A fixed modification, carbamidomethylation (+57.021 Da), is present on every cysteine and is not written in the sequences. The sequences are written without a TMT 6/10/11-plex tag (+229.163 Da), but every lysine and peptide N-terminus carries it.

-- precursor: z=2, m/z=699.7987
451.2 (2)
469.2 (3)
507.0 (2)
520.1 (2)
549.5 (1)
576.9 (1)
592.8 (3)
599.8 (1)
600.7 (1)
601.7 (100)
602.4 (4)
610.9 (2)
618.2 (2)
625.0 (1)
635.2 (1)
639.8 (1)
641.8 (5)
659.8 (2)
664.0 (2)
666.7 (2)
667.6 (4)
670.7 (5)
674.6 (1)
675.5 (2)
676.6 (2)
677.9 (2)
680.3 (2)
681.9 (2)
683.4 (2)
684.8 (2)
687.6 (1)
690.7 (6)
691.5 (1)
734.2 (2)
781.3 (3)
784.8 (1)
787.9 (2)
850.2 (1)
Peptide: unassigned
Neutral mass: 1397.583 Da

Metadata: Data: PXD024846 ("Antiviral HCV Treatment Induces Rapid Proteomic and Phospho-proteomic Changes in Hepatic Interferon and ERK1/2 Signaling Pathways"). Taxon: Homo sapiens. Sample conditions: material: liver biopsy; clinical group: chronic hepatitis C virus infection; treatment: before and after direct-acting antiviral therapy mixed in TMT plex. The instrument in this experiment was Orbitrap Fusion. Fragment m/z values are accurate only to about 0.5.